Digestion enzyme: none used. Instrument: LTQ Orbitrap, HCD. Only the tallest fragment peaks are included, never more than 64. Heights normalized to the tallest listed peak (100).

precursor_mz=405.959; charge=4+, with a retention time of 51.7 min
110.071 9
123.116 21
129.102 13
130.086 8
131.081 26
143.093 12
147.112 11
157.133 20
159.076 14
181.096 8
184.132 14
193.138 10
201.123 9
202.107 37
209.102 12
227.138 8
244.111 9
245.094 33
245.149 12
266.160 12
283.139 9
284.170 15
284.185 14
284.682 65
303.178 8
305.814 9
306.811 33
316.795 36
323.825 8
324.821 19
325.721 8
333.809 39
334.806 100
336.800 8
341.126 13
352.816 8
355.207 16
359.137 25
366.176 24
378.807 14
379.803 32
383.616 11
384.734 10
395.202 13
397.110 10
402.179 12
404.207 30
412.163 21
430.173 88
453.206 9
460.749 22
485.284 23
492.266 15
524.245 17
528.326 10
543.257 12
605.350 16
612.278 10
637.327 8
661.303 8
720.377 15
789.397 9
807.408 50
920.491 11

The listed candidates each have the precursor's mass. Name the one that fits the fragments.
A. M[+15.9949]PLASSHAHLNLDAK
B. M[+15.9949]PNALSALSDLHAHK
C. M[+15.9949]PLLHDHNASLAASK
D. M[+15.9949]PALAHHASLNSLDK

M[+15.9949]PNALSALSDLHAHK, choice B.

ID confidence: 0.99
Peak annotations:
imm H: 110.071
y1-H2O: 129.102
y1-NH3: 130.086
y1: 147.112
b2-CH4SO: 181.096
b2: 245.094
y2-H2O: 266.160
int PNA: 283.139
y2: 284.170
y5++: 303.178
b3-H2O: 341.126
y3: 355.207
b3: 359.137
b4-CH4SO: 366.176
y7-H2O++: 395.202
a4: 402.179
y7++: 404.207
b4-H2O: 412.163
b4: 430.173
int SDLH: 453.206
y8++: 460.749
y4: 492.266
b5: 543.257
y5: 605.350
b6-H2O: 612.278
b7-CH4SO: 637.327
y6: 720.377
y7-H2O: 789.397
y7: 807.408
y8: 920.491